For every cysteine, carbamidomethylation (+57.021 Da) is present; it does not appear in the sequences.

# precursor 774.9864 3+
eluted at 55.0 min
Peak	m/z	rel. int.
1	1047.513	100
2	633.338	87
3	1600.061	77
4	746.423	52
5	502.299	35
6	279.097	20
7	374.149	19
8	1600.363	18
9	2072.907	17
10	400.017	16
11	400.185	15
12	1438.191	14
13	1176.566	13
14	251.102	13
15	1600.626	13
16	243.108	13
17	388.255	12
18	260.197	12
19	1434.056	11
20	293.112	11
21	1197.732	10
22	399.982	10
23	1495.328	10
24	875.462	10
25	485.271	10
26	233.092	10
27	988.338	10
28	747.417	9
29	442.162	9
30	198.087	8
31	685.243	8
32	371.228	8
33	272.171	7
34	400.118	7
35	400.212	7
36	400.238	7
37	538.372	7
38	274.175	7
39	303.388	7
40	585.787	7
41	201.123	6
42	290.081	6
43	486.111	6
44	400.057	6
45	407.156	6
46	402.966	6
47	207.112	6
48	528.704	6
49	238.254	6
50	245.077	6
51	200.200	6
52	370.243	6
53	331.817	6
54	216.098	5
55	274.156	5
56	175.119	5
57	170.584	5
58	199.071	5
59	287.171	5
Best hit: YDYENCESSQGDEIMNQLK
Chance of being right: 99%
Next best: n/a
PTMs: only the fixed ones | Calculated monoisotopic mass: 2321.9416 Da | Mass error: -1.8 ppm | Explained intensity: 54% | Backbone bonds with an ion: 10 of 18 | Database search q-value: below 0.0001 | Taxon: Schistosoma mansoni | Precursor neutral mass: 2321.937 Da | Order not fixed by the main ion series: Y1-D2, E4-N5, C6-Q10, G11-D12, L18-K19
Assigned peaks: 260.20 = y(2); 388.26 = y(3); 502.30 = y(4); 633.34 = y(5); 746.42 = y(6); 875.46 = y(7); 1047.51 = y(9); 279.10 = b(2); 442.16 = b(3); 685.24 = b(5); 370.24 = y(3)-H2O; 371.23 = y(3)-NH3; 485.27 = y(4)-NH3; 251.10 = a(2); 198.09 = internal-SQ-H2O; 216.10 = internal-SQ; 243.11 = internal-NQ; 245.08 = internal-DE; 290.08 = internal-CE; 293.11 = internal-YE; 374.15 = internal-MNQ; 407.16 = internal-YEN

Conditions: Sample species: Schistosoma mansoni. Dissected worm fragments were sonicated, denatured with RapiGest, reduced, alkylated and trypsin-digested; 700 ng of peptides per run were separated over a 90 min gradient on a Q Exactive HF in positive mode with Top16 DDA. Recorded for this sample: material: esophageal fragment of adult worm; time: adult, 45 days after mouse infection. The protease here was trypsin. Analysis was carried out on Q Exactive HF.